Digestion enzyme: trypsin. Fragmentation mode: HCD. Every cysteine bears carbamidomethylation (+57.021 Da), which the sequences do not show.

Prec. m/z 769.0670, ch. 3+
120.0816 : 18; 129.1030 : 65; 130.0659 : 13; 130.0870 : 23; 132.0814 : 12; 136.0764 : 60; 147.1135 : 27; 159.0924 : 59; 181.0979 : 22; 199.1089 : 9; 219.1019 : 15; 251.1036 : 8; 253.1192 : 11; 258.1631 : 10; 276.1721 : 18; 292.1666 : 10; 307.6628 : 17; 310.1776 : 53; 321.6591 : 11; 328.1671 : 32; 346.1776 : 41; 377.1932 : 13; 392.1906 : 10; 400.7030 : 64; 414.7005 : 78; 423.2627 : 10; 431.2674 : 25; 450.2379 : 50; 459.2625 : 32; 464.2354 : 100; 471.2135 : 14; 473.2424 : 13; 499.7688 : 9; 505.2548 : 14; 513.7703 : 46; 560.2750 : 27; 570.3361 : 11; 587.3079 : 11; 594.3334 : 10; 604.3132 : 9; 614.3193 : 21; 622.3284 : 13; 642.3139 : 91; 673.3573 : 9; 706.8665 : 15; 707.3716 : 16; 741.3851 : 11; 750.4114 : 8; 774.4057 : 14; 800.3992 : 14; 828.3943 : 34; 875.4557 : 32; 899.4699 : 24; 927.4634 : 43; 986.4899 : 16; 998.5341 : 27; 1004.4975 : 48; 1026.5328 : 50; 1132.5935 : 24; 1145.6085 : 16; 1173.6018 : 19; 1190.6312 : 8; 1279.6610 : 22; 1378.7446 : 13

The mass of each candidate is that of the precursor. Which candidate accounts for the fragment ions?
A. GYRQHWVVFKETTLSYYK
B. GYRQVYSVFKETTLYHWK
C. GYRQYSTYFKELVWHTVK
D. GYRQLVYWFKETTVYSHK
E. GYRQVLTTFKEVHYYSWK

(A)
Matched ions (b and y): 23 for A, 4 for B, 4 for C, 3 for D and 4 for E.

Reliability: 99%
Labelled peaks: 147.1135 y1+, 310.1776 y2+, 473.2424 y3+, 560.2750 y4+, 673.3573 y5+, 774.4057 y6+, 875.4557 y7+, 1004.4975 y8+, 1132.5935 y9+, 1279.6610 y10+, 1378.7446 y11+, 377.1932 b3+, 505.2548 b4+, 642.3139 b5+, 321.6591 b5++, 828.3943 b6+, 414.7005 b6++, 927.4634 b7+, 464.2354 b7++, 1026.5328 b8+, 513.7703 b8++, 1173.6018 b9+, 587.3079 b9++, 129.1030 y1-H2O+, 130.0870 y1-NH3+, 292.1666 y2-H2O+, 986.4899 y8-H2O+, 706.8665 b11-H2O++, 614.3193 a5+, 800.3992 a6+, 899.4699 a7+, 998.5341 a8+, 1145.6085 a9+, 251.1036 int. SY, 276.1721 int. FK, 120.0816 imm(F), 136.0764 imm(Y), 159.0924 imm(W), 707.3716 b11-H2O++ isotope